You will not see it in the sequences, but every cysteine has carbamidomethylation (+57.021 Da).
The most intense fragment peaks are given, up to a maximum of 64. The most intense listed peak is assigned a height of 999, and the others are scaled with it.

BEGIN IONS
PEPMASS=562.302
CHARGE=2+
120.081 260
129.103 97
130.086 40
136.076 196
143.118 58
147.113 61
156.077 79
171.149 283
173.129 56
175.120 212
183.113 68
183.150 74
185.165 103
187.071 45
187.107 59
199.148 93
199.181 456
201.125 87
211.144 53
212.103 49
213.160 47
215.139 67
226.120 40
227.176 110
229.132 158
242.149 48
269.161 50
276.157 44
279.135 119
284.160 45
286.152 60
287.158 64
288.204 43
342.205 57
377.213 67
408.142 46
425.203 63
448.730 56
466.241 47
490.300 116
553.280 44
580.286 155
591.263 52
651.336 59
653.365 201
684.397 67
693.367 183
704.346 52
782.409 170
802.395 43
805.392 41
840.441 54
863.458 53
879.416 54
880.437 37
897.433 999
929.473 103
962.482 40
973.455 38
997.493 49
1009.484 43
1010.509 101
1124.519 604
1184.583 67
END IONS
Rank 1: LIDEYLTTR
Certainty: almost certain, 99%
Molecular formula: C50H82N12O17; Explained intensity: 39%; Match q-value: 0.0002
Fragment ions:
  175.120 y1
  377.213 y3
  490.300 y4
  653.365 y5
  782.409 y6
  897.433 y7
  1010.509 y8
  227.176 b2
  342.205 b3
  879.416 y7-H2O
  199.181 a2
  408.142 int DEY
  136.076 Imm-Y

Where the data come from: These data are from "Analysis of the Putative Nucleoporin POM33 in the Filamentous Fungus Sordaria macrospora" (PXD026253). This sample is of Sordaria macrospora origin. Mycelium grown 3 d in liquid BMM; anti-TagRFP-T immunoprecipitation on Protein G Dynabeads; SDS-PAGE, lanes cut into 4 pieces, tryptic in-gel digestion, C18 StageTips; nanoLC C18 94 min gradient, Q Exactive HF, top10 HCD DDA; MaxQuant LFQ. Recorded for this sample: material: mycelium; medium: biomalt maize medium (BMM), liquid; time: 3 days growth; extract: anti-TagRFP-T pulldown, in-gel tryptic digest. Proteins were proteolysed with trypsin. Instrument used: Q Exactive HF. The software merged each recognised isotope cluster into one peak at charge 1.